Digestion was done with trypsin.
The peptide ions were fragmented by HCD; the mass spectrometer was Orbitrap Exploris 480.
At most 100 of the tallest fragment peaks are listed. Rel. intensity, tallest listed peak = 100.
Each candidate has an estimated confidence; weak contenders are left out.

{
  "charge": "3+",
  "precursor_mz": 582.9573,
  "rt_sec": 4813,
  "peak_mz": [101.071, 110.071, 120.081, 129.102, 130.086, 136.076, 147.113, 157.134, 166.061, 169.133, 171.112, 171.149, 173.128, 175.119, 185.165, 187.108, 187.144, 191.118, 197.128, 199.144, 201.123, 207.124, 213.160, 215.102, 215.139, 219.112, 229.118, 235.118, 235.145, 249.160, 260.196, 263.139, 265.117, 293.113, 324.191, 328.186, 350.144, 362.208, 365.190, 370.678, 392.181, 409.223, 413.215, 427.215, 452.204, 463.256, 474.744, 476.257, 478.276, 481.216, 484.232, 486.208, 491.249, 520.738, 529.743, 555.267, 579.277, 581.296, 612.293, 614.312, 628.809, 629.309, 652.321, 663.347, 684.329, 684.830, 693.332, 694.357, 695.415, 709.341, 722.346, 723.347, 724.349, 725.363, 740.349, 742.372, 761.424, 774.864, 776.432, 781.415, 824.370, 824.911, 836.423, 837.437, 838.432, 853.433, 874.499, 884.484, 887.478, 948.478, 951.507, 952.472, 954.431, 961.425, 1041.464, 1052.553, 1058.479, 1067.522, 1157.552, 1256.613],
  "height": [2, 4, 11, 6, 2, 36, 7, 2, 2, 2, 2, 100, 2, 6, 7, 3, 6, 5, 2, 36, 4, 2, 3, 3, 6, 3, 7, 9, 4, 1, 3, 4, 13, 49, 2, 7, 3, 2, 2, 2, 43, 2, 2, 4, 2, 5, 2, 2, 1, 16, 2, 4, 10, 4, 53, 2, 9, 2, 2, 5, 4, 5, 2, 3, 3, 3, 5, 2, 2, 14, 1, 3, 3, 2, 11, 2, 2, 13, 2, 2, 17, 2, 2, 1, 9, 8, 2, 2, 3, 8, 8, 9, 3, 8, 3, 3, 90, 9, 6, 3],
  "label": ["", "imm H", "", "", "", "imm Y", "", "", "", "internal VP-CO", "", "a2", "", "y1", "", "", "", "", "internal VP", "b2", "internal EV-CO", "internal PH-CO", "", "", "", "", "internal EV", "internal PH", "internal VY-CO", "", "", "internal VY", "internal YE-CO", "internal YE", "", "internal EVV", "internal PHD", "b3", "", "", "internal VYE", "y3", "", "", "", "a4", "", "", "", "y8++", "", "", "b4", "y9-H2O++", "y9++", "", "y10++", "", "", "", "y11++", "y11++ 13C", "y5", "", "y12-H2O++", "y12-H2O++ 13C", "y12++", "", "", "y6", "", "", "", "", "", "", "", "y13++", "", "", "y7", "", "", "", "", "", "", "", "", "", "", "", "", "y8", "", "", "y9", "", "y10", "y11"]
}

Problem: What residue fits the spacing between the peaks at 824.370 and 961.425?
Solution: Measured gap 137.055 versus residue mass 137.059: a match to histidine (H).

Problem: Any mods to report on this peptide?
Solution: Negative.

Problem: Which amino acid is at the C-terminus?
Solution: That is arginine (R).

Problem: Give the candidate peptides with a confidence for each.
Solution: VVYEVVPHDGGWAYR
Estimated confidence: 0.99

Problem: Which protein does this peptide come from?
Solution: DUF2188 domain-containing protein (RL3437, Q1MDQ2, Rhizobium johnstonii), residues 4 to 18; number of other genes with the same peptide: 9.